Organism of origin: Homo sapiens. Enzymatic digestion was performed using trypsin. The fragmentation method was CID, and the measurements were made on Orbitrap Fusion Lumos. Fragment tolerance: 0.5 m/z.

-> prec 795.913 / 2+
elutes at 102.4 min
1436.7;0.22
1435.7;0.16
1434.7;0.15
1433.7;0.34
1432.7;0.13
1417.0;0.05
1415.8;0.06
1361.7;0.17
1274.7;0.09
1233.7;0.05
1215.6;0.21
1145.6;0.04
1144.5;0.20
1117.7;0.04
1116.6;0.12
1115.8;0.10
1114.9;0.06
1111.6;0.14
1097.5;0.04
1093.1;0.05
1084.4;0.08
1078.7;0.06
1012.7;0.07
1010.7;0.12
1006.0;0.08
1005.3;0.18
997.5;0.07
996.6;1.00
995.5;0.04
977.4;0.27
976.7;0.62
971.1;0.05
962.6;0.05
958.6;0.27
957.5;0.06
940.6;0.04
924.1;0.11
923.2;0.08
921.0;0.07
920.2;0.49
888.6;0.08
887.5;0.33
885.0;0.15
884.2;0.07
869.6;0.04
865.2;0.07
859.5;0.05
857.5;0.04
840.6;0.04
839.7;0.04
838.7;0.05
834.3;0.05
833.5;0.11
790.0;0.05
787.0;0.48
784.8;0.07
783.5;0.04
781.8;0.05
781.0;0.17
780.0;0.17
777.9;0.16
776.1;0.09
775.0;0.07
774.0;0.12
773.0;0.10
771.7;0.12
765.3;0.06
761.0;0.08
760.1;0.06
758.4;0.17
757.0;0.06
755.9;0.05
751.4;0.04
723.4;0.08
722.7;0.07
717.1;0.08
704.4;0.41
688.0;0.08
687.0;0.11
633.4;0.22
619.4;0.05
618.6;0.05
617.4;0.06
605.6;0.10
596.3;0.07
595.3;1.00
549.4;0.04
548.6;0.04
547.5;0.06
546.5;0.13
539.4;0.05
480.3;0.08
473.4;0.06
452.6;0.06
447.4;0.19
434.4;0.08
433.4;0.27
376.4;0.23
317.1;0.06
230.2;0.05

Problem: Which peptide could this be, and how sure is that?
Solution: {"(+229.16)-SYDYEAWAK(+229.16)": "99%"}

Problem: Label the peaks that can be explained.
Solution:
317.1  b1
376.4  y1
447.4  y2
480.3  b2
595.3  b3
596.3  b3+i
633.4  y3
704.4  y4
758.4  b4
787.0  precursor-H2O^2
833.5  y5
834.3  y5+i
859.5  a5
887.5  b5
888.6  b5+i
940.6  b6-H2O
958.6  b6
996.6  y6
997.5  y6+i
1111.6  y7
1116.6  a7
1144.5  b7
1145.6  b7+i
1215.6  b8
1274.7  y8

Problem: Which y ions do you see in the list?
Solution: y1, y2, y3, y4, y5, y6, y7 and y8.